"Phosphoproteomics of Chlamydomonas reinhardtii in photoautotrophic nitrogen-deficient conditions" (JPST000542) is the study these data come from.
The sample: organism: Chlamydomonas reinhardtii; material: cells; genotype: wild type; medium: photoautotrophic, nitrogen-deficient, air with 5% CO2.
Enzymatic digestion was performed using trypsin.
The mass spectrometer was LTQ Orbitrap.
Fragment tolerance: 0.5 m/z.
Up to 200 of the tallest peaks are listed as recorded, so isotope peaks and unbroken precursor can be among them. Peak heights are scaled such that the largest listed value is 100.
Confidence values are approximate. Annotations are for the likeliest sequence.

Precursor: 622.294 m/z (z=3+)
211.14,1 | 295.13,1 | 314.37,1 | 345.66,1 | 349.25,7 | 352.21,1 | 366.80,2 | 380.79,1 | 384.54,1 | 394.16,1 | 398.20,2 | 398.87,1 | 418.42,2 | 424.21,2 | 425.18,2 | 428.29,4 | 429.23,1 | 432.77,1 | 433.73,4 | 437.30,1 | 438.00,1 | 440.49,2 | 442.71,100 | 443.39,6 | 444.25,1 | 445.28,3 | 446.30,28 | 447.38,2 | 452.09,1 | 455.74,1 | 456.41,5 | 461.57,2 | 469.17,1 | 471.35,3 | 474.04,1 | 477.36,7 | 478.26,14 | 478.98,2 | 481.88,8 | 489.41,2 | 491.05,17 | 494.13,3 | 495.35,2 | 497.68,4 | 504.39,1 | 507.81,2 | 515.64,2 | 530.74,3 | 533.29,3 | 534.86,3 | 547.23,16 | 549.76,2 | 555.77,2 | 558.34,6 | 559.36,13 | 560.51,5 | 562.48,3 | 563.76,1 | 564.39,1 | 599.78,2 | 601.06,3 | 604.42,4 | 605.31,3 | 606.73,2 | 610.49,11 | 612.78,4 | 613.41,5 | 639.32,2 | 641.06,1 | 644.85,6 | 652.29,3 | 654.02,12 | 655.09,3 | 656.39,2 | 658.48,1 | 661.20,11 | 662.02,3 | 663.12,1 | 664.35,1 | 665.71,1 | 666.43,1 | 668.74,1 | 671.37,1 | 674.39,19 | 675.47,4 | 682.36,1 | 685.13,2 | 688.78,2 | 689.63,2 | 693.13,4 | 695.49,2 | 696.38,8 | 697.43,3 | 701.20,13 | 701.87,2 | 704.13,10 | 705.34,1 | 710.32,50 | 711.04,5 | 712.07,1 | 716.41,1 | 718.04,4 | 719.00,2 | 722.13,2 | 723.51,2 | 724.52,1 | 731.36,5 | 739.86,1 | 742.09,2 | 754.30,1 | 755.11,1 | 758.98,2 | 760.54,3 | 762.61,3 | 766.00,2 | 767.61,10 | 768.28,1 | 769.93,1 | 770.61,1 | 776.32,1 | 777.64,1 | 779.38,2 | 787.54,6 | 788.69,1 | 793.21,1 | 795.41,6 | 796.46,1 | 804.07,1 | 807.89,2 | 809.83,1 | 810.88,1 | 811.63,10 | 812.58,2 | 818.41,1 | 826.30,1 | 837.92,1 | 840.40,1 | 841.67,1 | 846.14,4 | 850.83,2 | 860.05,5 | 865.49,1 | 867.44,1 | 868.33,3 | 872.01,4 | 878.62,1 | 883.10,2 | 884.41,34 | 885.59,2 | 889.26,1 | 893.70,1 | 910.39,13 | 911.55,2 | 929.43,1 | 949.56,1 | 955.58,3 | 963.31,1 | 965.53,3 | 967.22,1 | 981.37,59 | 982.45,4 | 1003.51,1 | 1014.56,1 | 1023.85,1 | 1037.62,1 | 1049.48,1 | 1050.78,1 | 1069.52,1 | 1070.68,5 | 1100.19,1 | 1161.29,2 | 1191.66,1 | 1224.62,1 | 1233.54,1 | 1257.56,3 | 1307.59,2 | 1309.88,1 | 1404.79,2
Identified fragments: 446.30 y4, 559.36 y5 +L, 674.39 y6 +D, 787.54 y7 +L, 884.41 y8 +P, 955.58 y9 +A, 478.26 y9²⁺, 1070.68 y10 +D, 795.41 b7, 910.39 b8 +D, 981.37 b9 +A, 654.02 b12²⁺ +PLD, 710.32 b13²⁺ +L, 860.05 b16²⁺ +PTT, 428.29 y4-H2O, 656.39 y6-H2O, 547.23 b11-H3PO4²⁺, 661.20 b13-H3PO4²⁺, 701.20 b13-H2O²⁺, 760.54 b15-H3PO4²⁺, 424.21 a4, 491.05 b10-H3PO4²⁺ or b9²⁺, 429.23 y4-H2O isotope, 447.38 y4 isotope, 560.51 y5 isotope, 675.47 y6 isotope, 788.69 y7 isotope, 796.46 b7 isotope, 885.59 y8 isotope, 911.55 b8 isotope, 982.45 b9 isotope
Best candidate: GRAS[+79.9663]DDIDAPLDLPTTK (secure)
PTMs: phosphorylation on S4
Calculated mass: 1863.8615 Da
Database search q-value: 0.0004
Neutral mass: 1863.860 Da